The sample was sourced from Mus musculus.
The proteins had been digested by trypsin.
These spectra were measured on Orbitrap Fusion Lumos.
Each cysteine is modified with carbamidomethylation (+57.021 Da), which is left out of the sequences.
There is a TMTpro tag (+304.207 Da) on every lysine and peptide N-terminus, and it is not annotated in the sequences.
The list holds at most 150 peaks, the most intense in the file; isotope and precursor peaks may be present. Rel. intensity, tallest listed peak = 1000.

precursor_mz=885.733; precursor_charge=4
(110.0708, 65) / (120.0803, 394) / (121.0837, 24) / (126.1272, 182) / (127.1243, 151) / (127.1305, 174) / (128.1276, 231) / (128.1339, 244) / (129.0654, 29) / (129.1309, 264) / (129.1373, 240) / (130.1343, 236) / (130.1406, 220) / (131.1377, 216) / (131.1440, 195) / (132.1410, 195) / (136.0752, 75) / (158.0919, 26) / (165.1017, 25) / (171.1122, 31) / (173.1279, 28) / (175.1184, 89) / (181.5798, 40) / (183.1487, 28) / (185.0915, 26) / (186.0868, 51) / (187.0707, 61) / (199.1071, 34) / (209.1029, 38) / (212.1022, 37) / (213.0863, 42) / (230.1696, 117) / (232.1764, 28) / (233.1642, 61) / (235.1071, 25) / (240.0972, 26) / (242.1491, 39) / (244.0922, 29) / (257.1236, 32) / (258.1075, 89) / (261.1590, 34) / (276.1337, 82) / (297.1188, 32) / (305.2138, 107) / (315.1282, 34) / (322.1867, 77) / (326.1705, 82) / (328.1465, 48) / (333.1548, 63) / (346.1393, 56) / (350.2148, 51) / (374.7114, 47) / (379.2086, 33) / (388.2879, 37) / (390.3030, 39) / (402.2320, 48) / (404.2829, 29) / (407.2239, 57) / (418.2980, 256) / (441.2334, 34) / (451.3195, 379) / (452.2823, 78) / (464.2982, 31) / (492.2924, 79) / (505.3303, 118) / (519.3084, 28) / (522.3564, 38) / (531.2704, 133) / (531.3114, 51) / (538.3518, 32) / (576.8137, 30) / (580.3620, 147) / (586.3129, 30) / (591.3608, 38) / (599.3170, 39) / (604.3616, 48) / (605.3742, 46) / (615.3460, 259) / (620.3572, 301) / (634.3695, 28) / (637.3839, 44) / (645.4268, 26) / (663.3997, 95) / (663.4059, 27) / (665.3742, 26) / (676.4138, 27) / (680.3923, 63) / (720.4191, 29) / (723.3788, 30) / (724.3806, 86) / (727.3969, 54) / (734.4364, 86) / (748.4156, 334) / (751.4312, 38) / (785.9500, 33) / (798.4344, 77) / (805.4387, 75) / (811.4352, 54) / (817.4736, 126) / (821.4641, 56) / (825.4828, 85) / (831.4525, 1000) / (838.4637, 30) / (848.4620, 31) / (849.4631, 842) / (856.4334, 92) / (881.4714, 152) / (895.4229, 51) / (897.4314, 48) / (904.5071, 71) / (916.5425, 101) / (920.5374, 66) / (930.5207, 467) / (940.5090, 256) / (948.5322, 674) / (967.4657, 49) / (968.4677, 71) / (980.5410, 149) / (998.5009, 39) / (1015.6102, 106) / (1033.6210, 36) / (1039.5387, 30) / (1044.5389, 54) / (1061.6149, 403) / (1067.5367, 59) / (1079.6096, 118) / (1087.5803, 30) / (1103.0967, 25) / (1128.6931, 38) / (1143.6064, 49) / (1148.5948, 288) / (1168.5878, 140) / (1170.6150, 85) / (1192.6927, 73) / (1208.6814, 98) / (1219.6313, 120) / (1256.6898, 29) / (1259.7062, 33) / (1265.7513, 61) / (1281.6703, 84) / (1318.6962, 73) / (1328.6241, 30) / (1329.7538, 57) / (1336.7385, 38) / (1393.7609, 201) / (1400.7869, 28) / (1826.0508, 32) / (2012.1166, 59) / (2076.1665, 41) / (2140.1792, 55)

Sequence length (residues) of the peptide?
Peptide length = 28 residues.

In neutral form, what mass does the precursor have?
3538.903 Da, from (m/z − 1.00728) × 4.

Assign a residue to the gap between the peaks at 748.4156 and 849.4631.
The gap comes to 101.0475. The residue that fits is threonine (T), residue mass 101.0477.

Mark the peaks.
| m/z | ion |
|---|---|
| 451.3195 | y1 |
| 580.3620 | y2 |
| 727.3969 | y3 |
| 798.4344 | y4 |
| 1044.5389 | y6 |
| 1143.6064 | y7 |
| 1256.6898 | y8 |
| 418.2980 | b1 |
| 505.3303 | b2 |
| 620.3572 | b3 |
| 748.4156 | b4 |
| 849.4631 | b5 |
| 948.5322 | b6 |
| 1061.6149 | b7 |
| 1208.6814 | b8 |
| 1336.7385 | b9 |
| 1393.7609 | b10 |
| 663.3997 | y3-CH4SO |
| 734.4364 | y4-CH4SO |
| 980.5410 | y6-CH4SO |
| 1079.6096 | y7-CH4SO |
| 1192.6927 | y8-CH4SO |
| 1329.7538 | y9-CH4SO |
| 1400.7869 | y10-CH4SO |
| 724.3806 | y10-NH3 2+ |
| 1826.0508 | y15-CH4SO |
| 2012.1166 | y17-CH4SO |
| 2140.1792 | y19-CH4SO |
| 831.4525 | b5-H2O |
| 930.5207 | b6-H2O |
| 390.3030 | a1 |
| 720.4191 | a4 |
| 821.4641 | a5 |
| 920.5374 | a6 |
| 1033.6210 | a7 |
| 881.4714 | p-NH3 4+ |
| 129.0654 | internal GA |
| 158.0919 | internal QG-CO |
| 171.1122 | internal LG |
| 186.0868 | internal QG |
| 187.0707 | internal GE |
| 209.1029 | internal AH |
| 233.1642 | internal LF-CO |
| 240.0972 | internal AGE-H2O |
| 242.1491 | internal ALG |
| 244.0922 | internal DQ |
| 257.1236 | internal QGA |
| 258.1075 | internal AGE |
| 261.1590 | internal LF |
| 276.1337 | internal FQ |
| 315.1282 | internal GAGE |
| 322.1867 | internal IAH |
| 333.1548 | internal FQG |
| 379.2086 | internal GIAH |
| 110.0708 | imm. H |
| 120.0803 | imm. F |
| 305.2138 | intact tag |
| 126.1272 | reporter ion |
| 127.1243 | reporter ion |
| 127.1305 | reporter ion |
| 128.1276 | reporter ion |
| 128.1339 | reporter ion |
| 129.1309 | reporter ion |
| 129.1373 | reporter ion |
| 130.1343 | reporter ion |
| 130.1406 | reporter ion |
| 131.1377 | reporter ion |
| 131.1440 | reporter ion |
| 132.1410 | reporter ion |
| 121.0837 | imm. F 13C |

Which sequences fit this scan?
LSDQTVLFQGAGEAALGIAHLVVM(+15.99)AM(+15.99)EK (prob. 0.99)

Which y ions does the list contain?
y1, y2, y3, y4, y6, y7 and y8.

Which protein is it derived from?
NADP-dependent malic enzyme (Me1, P06801), residues 292 to 319.

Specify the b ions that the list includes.
b1, b2, b3, b4, b5, b6, b7, b8, b9 and b10.

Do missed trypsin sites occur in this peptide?
It has none.